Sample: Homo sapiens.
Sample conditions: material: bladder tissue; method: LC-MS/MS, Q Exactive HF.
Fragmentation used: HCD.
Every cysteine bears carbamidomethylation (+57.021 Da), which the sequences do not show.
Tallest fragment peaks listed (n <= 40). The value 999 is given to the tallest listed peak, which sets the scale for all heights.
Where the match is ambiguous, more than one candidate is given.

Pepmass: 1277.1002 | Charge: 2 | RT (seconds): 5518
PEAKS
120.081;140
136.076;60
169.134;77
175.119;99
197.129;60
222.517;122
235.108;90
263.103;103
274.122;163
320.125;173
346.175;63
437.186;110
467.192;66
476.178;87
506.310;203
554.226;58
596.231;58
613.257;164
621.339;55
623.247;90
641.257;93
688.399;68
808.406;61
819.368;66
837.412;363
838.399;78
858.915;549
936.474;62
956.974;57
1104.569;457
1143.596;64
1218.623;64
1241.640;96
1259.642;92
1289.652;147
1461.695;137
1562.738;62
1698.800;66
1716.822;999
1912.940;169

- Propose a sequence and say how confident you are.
  1. DFGFSSPVPGTGDANPAVSEDALFR, probability 0.99

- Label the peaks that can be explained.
  y1 175.119
y4 506.310
y5 621.339
y7 837.412
y8 936.474
y10 1104.569
y11 1218.623
y12 1289.652
y14 1461.695
y15 1562.738
y17 1716.822
y17(2+) 858.915
y19 1912.940
y19(2+) 956.974
b2 263.103
b3 320.125
b4 467.192
b5 554.226
b6 641.257
b6-H2O 623.247
b8-H2O 819.368
a2 235.108
internal PV-CO 169.134
internal PV 197.129
imm F 120.081

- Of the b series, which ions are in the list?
  b2, b3, b4, b5 and b6.

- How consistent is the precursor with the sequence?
  theoretical_mz=1277.0982; error=+1.5 ppm.

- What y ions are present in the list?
  y1, y4, y5, y7, y8, y10, y11, y12, y14, y15, y17 and y19.